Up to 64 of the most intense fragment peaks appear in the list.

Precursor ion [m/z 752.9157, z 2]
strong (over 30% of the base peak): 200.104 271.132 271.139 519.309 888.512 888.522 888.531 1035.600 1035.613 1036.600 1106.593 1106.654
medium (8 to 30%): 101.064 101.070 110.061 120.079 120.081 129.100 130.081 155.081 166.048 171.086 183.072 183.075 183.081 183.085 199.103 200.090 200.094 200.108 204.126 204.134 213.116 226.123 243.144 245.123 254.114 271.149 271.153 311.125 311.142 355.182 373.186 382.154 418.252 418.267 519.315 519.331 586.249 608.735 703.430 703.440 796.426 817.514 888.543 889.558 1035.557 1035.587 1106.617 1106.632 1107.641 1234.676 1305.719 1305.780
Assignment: AQAQAFANALTTIGK
Posterior probability: 99%
Close rivals: none
Modifications: none | Formula: C66H109N19O21 | Mass error: +8.2 ppm | Matched intensity: 29% | Bonds covered: 9 of 14
Fragment assignments:
y2: 204.134
y4: 418.267
y5: 519.315
y7: 703.430
y9: 888.512
y10: 1035.587
y11: 1106.617
y12: 1234.676
y13: 1305.719
b2: 200.104
b3: 271.139
b2-17: 183.075
b3-17: 254.114
a3: 243.144
Imm-Q: 101.070
Imm-F: 120.081

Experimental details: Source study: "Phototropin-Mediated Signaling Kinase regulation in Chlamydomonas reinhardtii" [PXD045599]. Sample species: Chlamydomonas reinhardtii. Proteins were digested with trypsin. Tandem mass spectra were obtained on TripleTOF 5600.